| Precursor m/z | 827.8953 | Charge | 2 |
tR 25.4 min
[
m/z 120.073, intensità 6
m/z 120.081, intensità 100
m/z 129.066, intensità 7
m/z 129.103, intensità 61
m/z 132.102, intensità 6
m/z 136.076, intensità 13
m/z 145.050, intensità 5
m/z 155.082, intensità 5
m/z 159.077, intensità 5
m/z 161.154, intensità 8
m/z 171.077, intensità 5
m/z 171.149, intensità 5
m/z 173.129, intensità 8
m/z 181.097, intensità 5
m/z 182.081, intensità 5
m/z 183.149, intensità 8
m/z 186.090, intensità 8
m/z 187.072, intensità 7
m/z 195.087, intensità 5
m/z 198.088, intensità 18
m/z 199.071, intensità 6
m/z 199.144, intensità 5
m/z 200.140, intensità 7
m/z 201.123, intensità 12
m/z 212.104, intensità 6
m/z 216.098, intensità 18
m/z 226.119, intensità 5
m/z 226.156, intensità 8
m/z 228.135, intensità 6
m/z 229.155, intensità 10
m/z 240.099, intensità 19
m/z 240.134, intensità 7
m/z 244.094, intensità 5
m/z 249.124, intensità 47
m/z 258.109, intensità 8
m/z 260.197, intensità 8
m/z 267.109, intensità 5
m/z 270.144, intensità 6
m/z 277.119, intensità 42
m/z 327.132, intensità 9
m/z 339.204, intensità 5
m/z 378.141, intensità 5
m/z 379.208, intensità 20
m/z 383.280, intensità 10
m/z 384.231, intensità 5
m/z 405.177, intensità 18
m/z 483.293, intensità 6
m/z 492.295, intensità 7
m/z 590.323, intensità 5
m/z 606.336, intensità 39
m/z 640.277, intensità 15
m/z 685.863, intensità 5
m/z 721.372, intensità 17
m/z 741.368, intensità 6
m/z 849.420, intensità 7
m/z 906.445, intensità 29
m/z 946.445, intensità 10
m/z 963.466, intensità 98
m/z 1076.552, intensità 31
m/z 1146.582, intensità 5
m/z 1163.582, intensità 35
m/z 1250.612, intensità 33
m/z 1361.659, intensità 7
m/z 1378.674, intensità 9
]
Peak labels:
379.208 → y3
492.295 → y4
606.336 → y5
849.420 → y7
906.445 → y8
963.466 → y9
1076.552 → y10
1163.582 → y11
1250.612 → y12
1378.674 → y13
277.119 → b2
405.177 → b3
946.445 → y9-17
1361.659 → y13-17
249.124 → a2
173.129 → SL-28 internal
198.088 → QS-18 internal
200.140 → NL-28 internal
201.123 → SL internal
216.098 → QS internal
228.135 → NL internal
240.099 → EQ-18 internal
244.094 → QD internal
258.109 → EQ internal
120.081 → Imm-F
Shortlist:
1) FEQSSLGGQDNLRGF	99%
Modified residues: none | Chemical formula: C71H107N21O25 | Calculated monoisotopic mass: 1653.7747 Da | Mass error: +0.8 ppm | Protein's organism: Nitrospira moscoviensis | Measured neutral mass: 1653.776 Da | Residues the ladder does not order: F1-E2, Q9-D10, R13-F15

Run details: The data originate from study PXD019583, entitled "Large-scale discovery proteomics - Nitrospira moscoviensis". The biological material was derived from Nitrospira moscoviensis. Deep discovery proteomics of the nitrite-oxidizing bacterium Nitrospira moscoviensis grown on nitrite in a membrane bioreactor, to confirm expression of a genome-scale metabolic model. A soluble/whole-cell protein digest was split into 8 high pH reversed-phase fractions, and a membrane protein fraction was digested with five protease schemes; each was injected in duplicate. Sample details: strain: M-1; genome: NZ_CP011801.1; material: cells; medium: NOB mineral salts medium with nitrite; setting: membrane bioreactor, steady state; extract: membrane protein fraction (DDM solubilised). Proteins were cut into peptides with chymotrypsin. The data come from Q Exactive.